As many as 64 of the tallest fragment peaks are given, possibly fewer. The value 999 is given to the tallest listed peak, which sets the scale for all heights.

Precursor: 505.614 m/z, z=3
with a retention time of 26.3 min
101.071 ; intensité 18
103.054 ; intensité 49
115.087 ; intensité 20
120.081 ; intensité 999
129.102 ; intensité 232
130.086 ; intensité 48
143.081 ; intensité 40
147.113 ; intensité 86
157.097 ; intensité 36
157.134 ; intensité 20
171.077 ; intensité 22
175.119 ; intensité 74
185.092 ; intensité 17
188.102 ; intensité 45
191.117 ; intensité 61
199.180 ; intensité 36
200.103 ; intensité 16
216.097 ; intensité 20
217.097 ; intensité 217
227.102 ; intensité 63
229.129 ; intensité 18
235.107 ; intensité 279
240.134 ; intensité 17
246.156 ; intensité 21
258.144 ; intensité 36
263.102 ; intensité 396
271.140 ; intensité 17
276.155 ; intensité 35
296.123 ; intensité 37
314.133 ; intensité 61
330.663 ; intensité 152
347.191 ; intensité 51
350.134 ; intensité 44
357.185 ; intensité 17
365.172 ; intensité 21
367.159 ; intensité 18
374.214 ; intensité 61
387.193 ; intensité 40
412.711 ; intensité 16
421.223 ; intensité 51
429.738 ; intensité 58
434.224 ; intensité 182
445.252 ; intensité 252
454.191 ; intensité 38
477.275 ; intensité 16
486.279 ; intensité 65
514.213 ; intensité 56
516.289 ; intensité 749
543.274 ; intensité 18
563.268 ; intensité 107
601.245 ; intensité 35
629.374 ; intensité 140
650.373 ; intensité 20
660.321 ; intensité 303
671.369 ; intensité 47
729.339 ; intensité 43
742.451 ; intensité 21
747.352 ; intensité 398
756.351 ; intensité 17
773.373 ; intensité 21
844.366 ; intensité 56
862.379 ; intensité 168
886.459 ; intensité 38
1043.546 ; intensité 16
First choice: NTKKEGDLIAAQAR (0.99)
Mods: none
Theoretical neutral mass: 1513.8213 Da
Intensity explained: 25%
Cleavages seen: 9 of 13
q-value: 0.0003
Taxon: Homo sapiens
Fragment assignments: 101.07 -> imm Q | 175.12 -> y1 | 188.10 -> a2 | 216.10 -> b2 | 229.13 -> y2-NH3 | 246.16 -> y2 | 271.14 -> int(AAQ) | 357.19 -> y3-NH3 | 374.21 -> y3 | 387.19 -> b7²⁺ | 445.25 -> y4 | 516.29 -> y5 | 629.37 -> y6 | 650.37 -> y12²⁺ | 742.45 -> y7 | 756.35 -> b7-NH3 | 773.37 -> b7 | 886.46 -> b8 | 1043.55 -> y10

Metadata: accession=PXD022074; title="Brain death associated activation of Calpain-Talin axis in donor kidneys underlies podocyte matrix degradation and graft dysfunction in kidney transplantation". Source species: Homo sapiens. Proteolytic enzyme: trypsin. These spectra were measured on Q Exactive HF.